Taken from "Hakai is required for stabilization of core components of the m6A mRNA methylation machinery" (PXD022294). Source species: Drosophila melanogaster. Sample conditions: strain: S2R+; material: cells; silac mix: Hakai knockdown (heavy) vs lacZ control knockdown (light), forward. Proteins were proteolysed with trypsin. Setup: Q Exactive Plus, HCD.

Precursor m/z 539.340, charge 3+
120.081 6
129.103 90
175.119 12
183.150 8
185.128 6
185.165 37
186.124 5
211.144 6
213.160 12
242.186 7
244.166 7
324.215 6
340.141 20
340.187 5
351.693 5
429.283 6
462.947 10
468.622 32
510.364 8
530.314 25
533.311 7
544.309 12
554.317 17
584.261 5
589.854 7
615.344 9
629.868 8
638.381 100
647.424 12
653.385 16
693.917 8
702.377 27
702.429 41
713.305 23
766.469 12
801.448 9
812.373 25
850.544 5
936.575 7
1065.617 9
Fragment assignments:
175.119	y1 +R
554.317	y4 +NHK
653.385	y5 +V
766.469	y6 +L
936.575	y8 +GL
1065.617	y9 +E
533.311	y9(2+)
589.854	y10(2+) +L
638.381	y11(2+) +P
702.429	y12(2+) +K
468.622	y12(3+)
213.160	b2 +VI
850.544	b8
629.868	y11-NH3(2+)
693.917	y12-NH3(2+)
211.144	b4-NH3(2+)
185.165	a2
242.186	internal IK
340.187	internal PLE
Ranking:
1. VIKPLEGLLVNHKR 0.99
Chemical formula: C74H130N22O18 | Explained intensity: 52% | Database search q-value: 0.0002